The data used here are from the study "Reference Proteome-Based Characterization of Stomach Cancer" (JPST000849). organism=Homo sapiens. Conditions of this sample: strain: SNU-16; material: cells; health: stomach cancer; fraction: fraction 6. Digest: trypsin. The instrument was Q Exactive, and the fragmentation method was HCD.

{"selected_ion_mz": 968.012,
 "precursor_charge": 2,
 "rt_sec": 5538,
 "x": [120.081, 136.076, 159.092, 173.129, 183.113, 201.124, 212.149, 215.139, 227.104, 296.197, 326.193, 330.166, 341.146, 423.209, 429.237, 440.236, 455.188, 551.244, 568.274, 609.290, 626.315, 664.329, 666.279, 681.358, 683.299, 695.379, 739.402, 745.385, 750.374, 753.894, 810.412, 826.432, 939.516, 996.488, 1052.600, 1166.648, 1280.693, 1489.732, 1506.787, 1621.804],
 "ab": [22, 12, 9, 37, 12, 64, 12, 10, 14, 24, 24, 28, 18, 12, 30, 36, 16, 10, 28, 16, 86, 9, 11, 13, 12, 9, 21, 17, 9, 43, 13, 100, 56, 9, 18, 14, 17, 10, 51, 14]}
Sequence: VTIDPENNLISIWNNGK[Label:13C(6)15N(2)]
Confidence: 99%
Other candidates: none in contention
Elemental formula: C79[13C]6H135N21[15N]2O28
Explained intensity: 87%
Protein match: DNA topoisomerase 2-alpha (TOP2A, P11388)
Position in protein: 107-123
Protein's organism: Homo sapiens
Ion assignments:
ion	m/z
imm(W)	159.092
a2	173.129
b2-H2O	183.113
b2	201.124
y2	212.149
int. TI	215.139
int. PE	227.104
b3-H2O	296.197
y3	326.193
int. TID	330.166
int. PEN	341.146
y4-NH3	423.209
b4	429.237
y4	440.236
int. PENN	455.188
int. PENNL	568.274
y5-NH3	609.290
y5	626.315
int. PENNLI	681.358
y6	739.402
y13-NH3^2	745.385
y13^2	753.894
y7	826.432
y8	939.516
y9	1052.600
y10	1166.648
y11	1280.693
y13	1506.787
y14	1621.804